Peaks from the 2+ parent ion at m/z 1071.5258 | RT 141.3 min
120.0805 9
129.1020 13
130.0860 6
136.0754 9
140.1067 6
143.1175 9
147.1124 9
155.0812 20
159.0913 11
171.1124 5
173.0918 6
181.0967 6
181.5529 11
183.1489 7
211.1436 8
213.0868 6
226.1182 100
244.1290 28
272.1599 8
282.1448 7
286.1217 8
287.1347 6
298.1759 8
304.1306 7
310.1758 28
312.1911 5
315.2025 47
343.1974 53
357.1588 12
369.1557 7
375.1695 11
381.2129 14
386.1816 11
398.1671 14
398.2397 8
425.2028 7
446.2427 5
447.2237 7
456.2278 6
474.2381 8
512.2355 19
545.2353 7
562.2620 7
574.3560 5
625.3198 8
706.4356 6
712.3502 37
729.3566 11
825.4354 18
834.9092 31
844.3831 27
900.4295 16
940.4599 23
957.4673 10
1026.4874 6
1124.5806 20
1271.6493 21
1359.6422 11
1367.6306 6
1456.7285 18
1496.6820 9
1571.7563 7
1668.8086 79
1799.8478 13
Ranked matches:
1) ATAVMPDGQFK[Propionyl]DISLSDYK (90%)
Modified residues: propionylation on K11
Error: +0.9 ppm
Share of listed intensity explained: 75%
Backbone bonds with an ion: 16 of 18
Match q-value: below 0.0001
Explained peaks:
120.0805 9 imm(F)
129.1020 13 y1-H2O
130.0860 6 y1-NH3
136.0754 9 imm(Y)
140.1067 6 none
143.1175 9 int(AV-CO)
147.1124 9 y1
155.0812 20 b2-H2O
159.0913 11 none
171.1124 5 int(AV)
173.0918 6 b2
181.0967 6 none
181.5529 11 none
183.1489 7 none
211.1436 8 none
213.0868 6 int(PD)
226.1182 100 b3-H2O
244.1290 28 b3
272.1599 8 int(TAV)
282.1448 7 none
286.1217 8 none
287.1347 6 none
298.1759 8 none
304.1306 7 none
310.1758 28 y2
312.1911 5 none
315.2025 47 a4
343.1974 53 b4
357.1588 12 none
369.1557 7 none
375.1695 11 none
381.2129 14 none
386.1816 11 none
398.1671 14 int(PDGQ)
398.2397 8 none
425.2028 7 y3
446.2427 5 a5
447.2237 7 int(FK[Propionyl]D)
456.2278 6 b5-H2O
474.2381 8 b5
512.2355 19 y4
545.2353 7 int(PDGQF)
562.2620 7 none
574.3560 5 none
625.3198 8 y5
706.4356 6 none
712.3502 37 y6
729.3566 11 int(PDGQFK[Propionyl])
825.4354 18 y7
834.9092 31 y14++
844.3831 27 none
900.4295 16 y15++
940.4599 23 y8
957.4673 10 none
1026.4874 6 none
1124.5806 20 y9
1271.6493 21 y10
1359.6422 11 none
1367.6306 6 none
1456.7285 18 y12
1496.6820 9 none
1571.7563 7 y13
1668.8086 79 y14
1799.8478 13 y15

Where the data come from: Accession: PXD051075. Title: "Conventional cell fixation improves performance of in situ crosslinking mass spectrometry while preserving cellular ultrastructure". Species listed for the study: Escherichia coli and Homo sapiens. Recorded for this sample: strain: A549; material: cells; treatment: no fixation; dose: 1 mM labeling reagent; time: 30 min labeling; medium: Ham's F-12K with 10% FBS. Peptides were generated by digestion with trypsin. MS instrument: Orbitrap Eclipse | fragmentation: HCD.